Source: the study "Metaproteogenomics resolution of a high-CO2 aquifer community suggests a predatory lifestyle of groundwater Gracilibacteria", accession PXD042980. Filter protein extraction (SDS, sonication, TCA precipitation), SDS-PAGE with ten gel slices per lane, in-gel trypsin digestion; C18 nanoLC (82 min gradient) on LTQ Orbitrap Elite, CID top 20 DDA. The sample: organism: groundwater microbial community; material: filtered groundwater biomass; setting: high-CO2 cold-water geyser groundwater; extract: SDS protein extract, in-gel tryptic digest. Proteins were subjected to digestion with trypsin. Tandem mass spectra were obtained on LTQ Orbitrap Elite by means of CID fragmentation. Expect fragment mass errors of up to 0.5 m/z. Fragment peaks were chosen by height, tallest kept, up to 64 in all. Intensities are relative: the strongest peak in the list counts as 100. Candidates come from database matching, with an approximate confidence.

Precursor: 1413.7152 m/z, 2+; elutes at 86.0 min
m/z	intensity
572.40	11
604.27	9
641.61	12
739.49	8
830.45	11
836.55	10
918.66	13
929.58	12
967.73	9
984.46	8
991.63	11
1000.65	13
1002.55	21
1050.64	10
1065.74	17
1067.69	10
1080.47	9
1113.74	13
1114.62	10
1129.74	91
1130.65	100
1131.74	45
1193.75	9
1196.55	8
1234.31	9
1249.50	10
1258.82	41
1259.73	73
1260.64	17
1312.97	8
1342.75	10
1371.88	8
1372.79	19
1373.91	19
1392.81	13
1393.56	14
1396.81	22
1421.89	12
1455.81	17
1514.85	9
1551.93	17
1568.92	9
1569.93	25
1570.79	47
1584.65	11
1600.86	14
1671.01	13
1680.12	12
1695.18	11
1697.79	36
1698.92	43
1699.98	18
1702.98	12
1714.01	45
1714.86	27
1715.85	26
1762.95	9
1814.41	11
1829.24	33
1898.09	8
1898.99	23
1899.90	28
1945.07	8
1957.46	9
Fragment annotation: {"y5": 641.61, "y9": 1129.74, "y10 +E": 1258.82, "y11 +L": 1371.88, "y14 +NDL": 1714.01, "y16 +AI": 1898.09, "y21²⁺": 1234.31, "b7": 830.45, "b8 +V": 929.58, "b9 +A": 1000.65, "b10 +I": 1113.74, "b12 +ND": 1342.75, "b13 +L": 1455.81, "b14 +L": 1568.92, "b15 +E": 1697.79, "b14-NH3": 1551.93, "b15-H2O": 1680.12, "b10 13C": 1114.62, "b15 13C": 1698.92, "y14 13C": 1714.86}
ID: DFPEIEVVAINDLLEPDYLAYM(+15.99)LK (confidence 0.90)
PTMs: oxidation on M22; Monoisotopic mass: 2825.4085 Da; Bonds covered: 10 of 23; Stretches of unproven order: D1-P3, E4-V7, N11-D12, P16-L19, A20-K24